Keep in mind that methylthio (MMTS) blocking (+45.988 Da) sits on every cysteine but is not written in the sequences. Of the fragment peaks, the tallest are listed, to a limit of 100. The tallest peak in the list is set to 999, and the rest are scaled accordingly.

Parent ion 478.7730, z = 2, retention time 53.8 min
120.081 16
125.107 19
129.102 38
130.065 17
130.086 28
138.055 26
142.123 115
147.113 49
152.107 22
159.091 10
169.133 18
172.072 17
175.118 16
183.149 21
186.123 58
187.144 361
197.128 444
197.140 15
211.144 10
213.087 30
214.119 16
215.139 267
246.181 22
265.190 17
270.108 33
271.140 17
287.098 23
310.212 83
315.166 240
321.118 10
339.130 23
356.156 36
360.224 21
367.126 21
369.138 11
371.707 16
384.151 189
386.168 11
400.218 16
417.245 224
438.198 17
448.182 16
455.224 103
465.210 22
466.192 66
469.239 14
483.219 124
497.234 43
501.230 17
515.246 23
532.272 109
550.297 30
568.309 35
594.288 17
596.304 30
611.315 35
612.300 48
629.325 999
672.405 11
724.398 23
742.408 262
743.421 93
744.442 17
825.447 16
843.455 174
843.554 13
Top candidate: ITLPDGNVK, firm
PTMs: none | Monoisotopic mass: 955.5338 Da | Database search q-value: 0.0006 | Precursor neutral mass: 955.531 Da
Peaks accounted for: y6 = 629.325 | b2-H2O = 197.128 | a2 = 187.144 | b2 = 215.139 | y7 = 742.408 | y6++ = 315.166 | y4 = 417.245 | int PDGN = 384.151 | y8 = 843.455 | int PDGNV = 483.219 | y5 = 532.272 | b3-H2O = 310.212 | int NV-CO = 186.123 | y1 = 147.113 | y6-NH3 = 612.300 | y1-H2O = 129.102 | y6-H2O = 611.315 | int PDG = 270.108 | int PD = 213.087 | y1-NH3 = 130.086 | y5-NH3 = 515.246 | int DGN = 287.098 | y7-H2O = 724.398 | y2 = 246.181 | int LP-CO = 183.149 | y3 = 360.224 | int GN = 172.072 | int GNV = 271.140 | y7++ = 371.707 | y4-NH3 = 400.218 | int NV = 214.119 | y8-H2O = 825.447 | int DGNV = 386.168 | int LP = 211.144

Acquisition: Biological source: Marchantia polymorpha. The peptides come from proteins digested with trypsin. The fragmentation method was HCD, and the measurements were made on Orbitrap Exploris 480.